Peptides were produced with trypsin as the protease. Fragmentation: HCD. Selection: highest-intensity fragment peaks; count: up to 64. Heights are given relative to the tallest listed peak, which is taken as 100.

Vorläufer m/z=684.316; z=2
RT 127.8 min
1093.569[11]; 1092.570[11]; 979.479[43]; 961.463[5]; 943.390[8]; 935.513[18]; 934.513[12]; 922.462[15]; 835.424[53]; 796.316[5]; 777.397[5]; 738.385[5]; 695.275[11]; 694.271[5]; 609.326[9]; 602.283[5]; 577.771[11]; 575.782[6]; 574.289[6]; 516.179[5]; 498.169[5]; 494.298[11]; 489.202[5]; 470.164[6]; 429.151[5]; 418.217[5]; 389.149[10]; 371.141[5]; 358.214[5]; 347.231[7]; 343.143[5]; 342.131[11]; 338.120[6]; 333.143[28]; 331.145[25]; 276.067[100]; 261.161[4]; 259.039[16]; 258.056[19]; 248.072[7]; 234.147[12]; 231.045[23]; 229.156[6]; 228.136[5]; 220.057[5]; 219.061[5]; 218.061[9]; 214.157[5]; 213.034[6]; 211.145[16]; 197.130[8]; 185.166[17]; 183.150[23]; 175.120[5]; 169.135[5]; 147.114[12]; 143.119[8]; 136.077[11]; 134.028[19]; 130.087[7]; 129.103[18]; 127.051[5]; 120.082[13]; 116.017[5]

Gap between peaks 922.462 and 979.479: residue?
Gap of 57.017 observed, consistent with residue mass 57.021 for glycine (G).

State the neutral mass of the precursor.
The neutral mass is 1366.617 Da, from (m/z − 1.00728) × 2.

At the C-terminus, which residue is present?
The residue is lysine (K).

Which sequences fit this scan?
1. C(cam)N(deam)LGSPEDFLSK	0.99

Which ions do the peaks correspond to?
120.082 -> imm. F, 129.103 -> y1-H2O, 130.087 -> y1-NH3, 147.114 -> y1, 234.147 -> y2, 248.072 -> a2, 258.056 -> b2-H2O, 259.039 -> b2-NH3, 261.161 -> int(FL), 276.067 -> b2, 342.131 -> int(PED), 347.231 -> y3, 371.141 -> b3-H2O, 389.149 -> b3, 418.217 -> y7++, 429.151 -> b4-NH3, 489.202 -> int(PEDF), 494.298 -> y4, 516.179 -> b5-NH3, 602.283 -> int(PEDFL), 609.326 -> y5, 835.424 -> y7, 922.462 -> y8, 961.463 -> y9-H2O, 979.479 -> y9, 1092.570 -> y10, 1093.569 -> y10 isotope

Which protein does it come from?
ATP-dependent RNA helicase DHX29 (DHX29, Q7Z478), residues 1025 to 1036.